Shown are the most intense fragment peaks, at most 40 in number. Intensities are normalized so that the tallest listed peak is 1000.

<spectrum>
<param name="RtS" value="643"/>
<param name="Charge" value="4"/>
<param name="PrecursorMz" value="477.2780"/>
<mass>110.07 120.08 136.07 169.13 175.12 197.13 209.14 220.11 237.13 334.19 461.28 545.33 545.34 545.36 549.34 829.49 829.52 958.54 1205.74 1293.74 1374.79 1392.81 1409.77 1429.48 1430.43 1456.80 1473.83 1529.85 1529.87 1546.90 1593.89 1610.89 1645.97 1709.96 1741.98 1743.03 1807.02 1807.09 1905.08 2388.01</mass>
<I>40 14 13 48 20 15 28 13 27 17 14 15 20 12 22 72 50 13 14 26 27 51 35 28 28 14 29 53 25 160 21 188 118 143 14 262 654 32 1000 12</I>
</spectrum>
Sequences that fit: {"VPVHVIRM(+15.99)EQRSGLIR": "99%"}
Mods: oxidation on M8; Formula: C82H144N28O22S; Monoisotopic mass: 1905.0731 Da; Error: +5.1 ppm; Explained intensity: 54%; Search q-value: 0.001; Species: Homo sapiens; Measured neutral mass: 1905.083 Da; Order not shown by the fragments: V5-M8, Q10-R11, S12-I15
Fragment ions: immonium H at 110.07 | a(2) at 169.13 | y(1) at 175.12 | b(2) at 197.13 | internal-PVH at 334.19 | parent-CH4SO++++ at 461.28 | y(5) at 545.34 | y(7) at 829.49 | y(8) at 958.54 | y(12)-NH3 at 1456.80 | y(12) at 1473.83 | y(13)-CH4SO at 1546.90 | y(13) at 1610.89 | y(14)-CH4SO at 1645.97 | y(14) at 1709.96 | y(15)-CH4SO at 1743.03 | y(15) at 1807.02

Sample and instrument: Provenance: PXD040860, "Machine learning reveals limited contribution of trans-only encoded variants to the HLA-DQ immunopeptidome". The sample material stems from Homo sapiens. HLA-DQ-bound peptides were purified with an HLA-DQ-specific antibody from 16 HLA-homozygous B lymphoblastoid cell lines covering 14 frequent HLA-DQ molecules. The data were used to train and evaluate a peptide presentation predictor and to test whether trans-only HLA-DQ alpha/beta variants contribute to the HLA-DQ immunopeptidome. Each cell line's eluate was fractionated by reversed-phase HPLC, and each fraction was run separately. Sample conditions: run type: fraction series; strain: IHW09061; material: HLA-homozygous B lymphoblastoid cells; medium: RPMI with 15% fetal bovine serum and sodium pyruvate; extract: HLA-DQ-bound peptides (SPVL3 antibody affinity eluate); fraction: RP-HPLC fraction 20. The peptides were measured without protease digestion. Acquisition was done on TripleTOF 5600.